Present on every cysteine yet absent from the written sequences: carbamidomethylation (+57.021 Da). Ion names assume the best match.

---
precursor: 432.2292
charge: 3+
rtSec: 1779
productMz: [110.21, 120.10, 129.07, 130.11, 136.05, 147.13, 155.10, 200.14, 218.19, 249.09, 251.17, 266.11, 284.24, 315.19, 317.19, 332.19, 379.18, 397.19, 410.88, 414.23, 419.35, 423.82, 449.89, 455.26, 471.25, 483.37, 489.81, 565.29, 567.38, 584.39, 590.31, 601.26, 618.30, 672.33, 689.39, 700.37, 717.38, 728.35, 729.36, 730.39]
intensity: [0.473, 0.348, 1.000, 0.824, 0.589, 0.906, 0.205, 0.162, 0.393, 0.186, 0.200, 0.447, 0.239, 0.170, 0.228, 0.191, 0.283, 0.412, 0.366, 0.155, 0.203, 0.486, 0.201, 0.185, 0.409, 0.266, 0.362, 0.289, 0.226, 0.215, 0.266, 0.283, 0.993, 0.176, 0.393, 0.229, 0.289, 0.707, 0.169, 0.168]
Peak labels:
147.13: y1 +K
218.19: y2 +A
317.19: y3 +V
567.38: y5 +HL
284.24: y5²⁺
449.89: y8²⁺ +PAY
266.11: b2 +HQ
397.19: b3 +M
565.29: b5 +PA
728.35: b6 +Y
489.81: b8²⁺ +HL
129.07: y1-H2O
200.14: y2-H2O
249.09: b2-NH3
379.18: b3-H2O
110.21: Imm-H
136.05: Imm-Y
729.36: b6 iso1
Possible peptides:
1. HQMPAYHLVAK: firm, 99%
Modifications: none
Precursor mass error: +0.4 ppm
Bond coverage: 7 of 10
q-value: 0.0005
Protein match: AMP nucleosidase (amn, A0A147HY42)
Residues the ladder does not order: H1-Q2, P4-A5, H7-L8

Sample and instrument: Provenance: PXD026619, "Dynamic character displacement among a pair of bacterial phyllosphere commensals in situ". Species listed for the study: Rhizobium sp. Leaf68 and Sphingomonas sp. Leaf257. Digested with trypsin. Spectra were recorded on Orbitrap Fusion using HCD fragmentation. Fragment tolerance: 0.5 m/z.